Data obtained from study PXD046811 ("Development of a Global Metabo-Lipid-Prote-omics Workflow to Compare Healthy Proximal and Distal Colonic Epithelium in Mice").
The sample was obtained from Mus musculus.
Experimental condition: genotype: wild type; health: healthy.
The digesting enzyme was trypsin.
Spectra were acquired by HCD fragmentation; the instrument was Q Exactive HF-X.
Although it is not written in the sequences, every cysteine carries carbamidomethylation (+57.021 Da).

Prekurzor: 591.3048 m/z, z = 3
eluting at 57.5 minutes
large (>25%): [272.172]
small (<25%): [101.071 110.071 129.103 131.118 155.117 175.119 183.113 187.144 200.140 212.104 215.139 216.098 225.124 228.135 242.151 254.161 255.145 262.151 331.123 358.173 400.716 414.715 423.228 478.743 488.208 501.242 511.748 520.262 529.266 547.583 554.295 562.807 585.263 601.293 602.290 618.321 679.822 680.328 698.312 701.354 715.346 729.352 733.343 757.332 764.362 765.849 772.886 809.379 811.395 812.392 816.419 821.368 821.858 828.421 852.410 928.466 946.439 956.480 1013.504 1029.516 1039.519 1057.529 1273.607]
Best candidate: NIDRTDLQTITNDPR (99%)
Formula: C72H122N24O28
Theoretical neutral mass: 1770.8860 Da
Precursor error: +3.7 ppm
Share of listed intensity explained: 72%
Bond coverage: 9 of 14
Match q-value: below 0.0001
From protein: Collagen alpha-3(VI) chain (Col6a3, E9PWQ3)
Protein's organism: Mus musculus
Neutral mass: 1770.893 Da
Fragment annotation:
* 101.071 = immonium Q
* 175.119 = y1
* 187.144 = int(TI-CO)
* 200.140 = a2
* 215.139 = int(TI)
* 216.098 = int(TN)
* 228.135 = b2
* 242.151 = int(LQ)
* 254.161 = y2-H2O
* 255.145 = y2-NH3
* 272.172 = y2
* 331.123 = int(TND)
* 358.173 = b6++
* 414.715 = b7++
* 478.743 = b8++
* 488.208 = int(DRTD)
* 501.242 = y4
* 520.262 = b9-H2O++
* 529.266 = b9++
* 585.263 = y5-NH3
* 602.290 = y5
* 698.312 = b6-NH3
* 772.886 = y13++
* 811.395 = b7-NH3
* 816.419 = y7
* 828.421 = b7
* 956.480 = b8
* 1039.519 = b9-H2O
* 1057.529 = b9